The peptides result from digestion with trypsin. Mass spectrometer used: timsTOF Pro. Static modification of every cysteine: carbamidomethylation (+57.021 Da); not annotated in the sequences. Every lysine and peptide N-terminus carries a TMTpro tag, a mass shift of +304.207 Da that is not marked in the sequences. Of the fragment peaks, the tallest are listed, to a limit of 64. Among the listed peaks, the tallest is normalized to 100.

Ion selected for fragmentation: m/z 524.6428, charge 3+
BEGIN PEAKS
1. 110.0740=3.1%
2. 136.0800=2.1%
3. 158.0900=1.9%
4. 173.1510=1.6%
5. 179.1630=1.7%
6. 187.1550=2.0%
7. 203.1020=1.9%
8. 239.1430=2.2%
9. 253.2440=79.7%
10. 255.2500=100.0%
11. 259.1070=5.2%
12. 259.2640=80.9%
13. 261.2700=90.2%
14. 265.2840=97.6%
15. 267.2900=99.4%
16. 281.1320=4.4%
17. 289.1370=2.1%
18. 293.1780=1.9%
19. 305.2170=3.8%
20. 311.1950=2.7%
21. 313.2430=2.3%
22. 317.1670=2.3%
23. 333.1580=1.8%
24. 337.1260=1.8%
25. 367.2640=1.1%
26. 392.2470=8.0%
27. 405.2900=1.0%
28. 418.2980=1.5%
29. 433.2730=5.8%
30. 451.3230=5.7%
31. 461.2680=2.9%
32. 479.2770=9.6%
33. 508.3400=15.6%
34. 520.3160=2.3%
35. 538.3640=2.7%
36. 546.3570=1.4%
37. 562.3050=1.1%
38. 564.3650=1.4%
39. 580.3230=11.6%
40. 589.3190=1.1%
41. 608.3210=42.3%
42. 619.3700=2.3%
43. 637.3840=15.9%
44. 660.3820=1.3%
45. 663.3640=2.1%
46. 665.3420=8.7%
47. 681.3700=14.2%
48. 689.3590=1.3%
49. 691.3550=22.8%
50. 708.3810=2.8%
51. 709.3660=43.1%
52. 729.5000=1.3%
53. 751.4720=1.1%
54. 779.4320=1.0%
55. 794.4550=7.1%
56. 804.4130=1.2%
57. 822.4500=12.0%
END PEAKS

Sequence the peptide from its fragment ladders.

With m/z 524.6428 and charge 3+, the precursor has a neutral mass of 1570.907 Da.

y series, read from the C-terminus, starting from water plus a proton (19.018):
y1 451.3230: +432.3052 = K(+304.21)
y2 508.3400: +57.0170 = G
y3 637.3840: +129.0440 = E
Mass difference, last y ion to MH+: 934.53 = an unread stretch

Reading from the N-terminal end, the b series starts at a proton (1.007):
b1 392.2470: +391.2397 = S with the terminal +304.21
b2 479.2770: +87.0300 = S
b3 608.3210: +129.0440 = E
b4 709.3660: +101.0450 = T
b5 822.4500: +113.0840 = L/I

The complement of y 637.3840 lies 113.09 from b 822.4500: L/I

matched_peptide = SSETLIEGK; calculated_mass = 1570.906 Da. These steps cannot tell L from I.

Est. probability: 0.99
Identified fragments:
392.2470	b1
451.3230	y1
461.2680	b2-H2O
479.2770	b2
508.3400	y2
580.3230	a3
608.3210	b3
619.3700	y3-H2O
637.3840	y3
681.3700	a4
691.3550	b4-H2O
709.3660	b4
794.4550	a5
822.4500	b5